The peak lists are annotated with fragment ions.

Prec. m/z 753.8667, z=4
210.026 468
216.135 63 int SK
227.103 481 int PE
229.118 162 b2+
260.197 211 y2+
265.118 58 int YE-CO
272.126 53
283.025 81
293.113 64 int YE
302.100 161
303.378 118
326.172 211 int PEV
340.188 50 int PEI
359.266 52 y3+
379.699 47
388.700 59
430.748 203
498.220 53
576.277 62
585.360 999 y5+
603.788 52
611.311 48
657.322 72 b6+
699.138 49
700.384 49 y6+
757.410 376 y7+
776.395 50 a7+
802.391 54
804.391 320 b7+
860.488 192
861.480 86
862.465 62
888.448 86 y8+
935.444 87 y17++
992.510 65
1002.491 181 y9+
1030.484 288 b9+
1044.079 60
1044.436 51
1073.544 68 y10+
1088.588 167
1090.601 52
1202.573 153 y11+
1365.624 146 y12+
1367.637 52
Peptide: LDGKNEFPEISTTSKYEANMGDPEVLK (near certain)
Modifications: none | Chemical formula: C131H206N32O47S | Theoretical neutral mass: 3011.4434 Da | Mass error: -1.9 ppm | Residues whose order the peaks leave open: L1-D2, G3-E6, P8-E9, S11-K15, P23-E24, L26-K27

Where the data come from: Enzyme: trypsin. Instrument: Q Exactive HF (fragmentation by HCD).